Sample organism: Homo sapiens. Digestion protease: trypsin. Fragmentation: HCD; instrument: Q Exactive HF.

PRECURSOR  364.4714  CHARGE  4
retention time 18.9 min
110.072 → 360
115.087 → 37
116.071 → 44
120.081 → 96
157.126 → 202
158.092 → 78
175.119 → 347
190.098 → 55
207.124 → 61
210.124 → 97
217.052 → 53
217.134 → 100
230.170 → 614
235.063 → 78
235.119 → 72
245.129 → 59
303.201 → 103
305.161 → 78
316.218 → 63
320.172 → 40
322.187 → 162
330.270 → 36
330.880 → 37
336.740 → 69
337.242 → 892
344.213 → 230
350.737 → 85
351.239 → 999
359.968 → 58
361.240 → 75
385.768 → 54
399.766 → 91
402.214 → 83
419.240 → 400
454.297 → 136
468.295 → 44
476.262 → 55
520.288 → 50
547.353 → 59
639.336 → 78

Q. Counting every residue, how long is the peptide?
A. 8 residues.

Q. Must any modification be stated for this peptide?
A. Yes, a TMT 6/10/11-plex tag on the N-terminus and a TMT 6/10/11-plex tag on K2.

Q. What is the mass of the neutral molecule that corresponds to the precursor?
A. 1453.856 Da [(m/z − 1.00728) × 4].

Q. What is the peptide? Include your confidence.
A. (+229.16)-NK(+229.16)PHTPFR
Probability: 99%
Could also be: none found

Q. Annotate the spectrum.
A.
175.119: y1
322.187: y2
419.240: y3
210.124: y3(2+)
520.288: y4
344.213: b1
351.239: b2(2+)
399.766: b3(2+)
468.295: b4(2+)
158.092: y1-17
305.161: y2-17
402.214: y3-17
639.336: y5-18
320.172: y5-18(2+)
316.218: a1
359.968: p-18(4+)
207.124: internal PH-28
217.134: internal PF-28
235.119: internal PH
245.129: internal PF
110.072: immonium H
120.081: immonium F
230.170: tag ion

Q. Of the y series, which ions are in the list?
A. y1, y2, y3 and y4.